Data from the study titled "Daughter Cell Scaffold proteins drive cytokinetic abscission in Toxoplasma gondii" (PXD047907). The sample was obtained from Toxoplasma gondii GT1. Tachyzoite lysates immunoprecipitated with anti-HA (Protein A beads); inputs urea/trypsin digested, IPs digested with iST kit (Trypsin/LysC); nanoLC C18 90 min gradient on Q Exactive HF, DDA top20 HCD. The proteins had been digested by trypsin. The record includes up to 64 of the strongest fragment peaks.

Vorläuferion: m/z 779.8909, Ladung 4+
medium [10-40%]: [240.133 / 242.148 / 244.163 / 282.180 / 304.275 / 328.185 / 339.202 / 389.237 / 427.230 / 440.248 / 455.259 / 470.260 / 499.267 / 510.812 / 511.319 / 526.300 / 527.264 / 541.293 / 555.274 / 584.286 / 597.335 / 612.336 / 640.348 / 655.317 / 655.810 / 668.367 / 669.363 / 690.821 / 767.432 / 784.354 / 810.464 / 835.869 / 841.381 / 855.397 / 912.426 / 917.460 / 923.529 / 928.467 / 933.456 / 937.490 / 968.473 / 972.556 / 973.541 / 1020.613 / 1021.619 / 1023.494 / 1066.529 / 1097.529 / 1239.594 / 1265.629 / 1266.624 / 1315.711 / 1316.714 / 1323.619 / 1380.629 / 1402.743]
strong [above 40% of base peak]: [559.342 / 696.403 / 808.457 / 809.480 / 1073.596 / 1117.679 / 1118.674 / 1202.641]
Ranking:
1) LPAMGGIPHDTYGMTTASIETYIHGILEK	0.90
Modified residues: none; Calculated monoisotopic mass: 3115.5358 Da; Precursor mass error: -0.4 ppm; Intensity explained: 29%; Protein: Glutamate/leucine/phenylalanine/valine dehydrogenase family protein (TGGT1_249390, S7W941); Residues: 818-846; Species: Toxoplasma gondii
Assigned peaks:
282.180 b3
389.237 y3
499.267 a6
527.264 b6
559.342 y5
640.348 b7
655.810 b13 2+
696.403 y6
809.480 y7
972.556 y8
1073.596 y9
1202.641 y10
1315.711 y11
1316.714 y11 M+1
1402.743 y12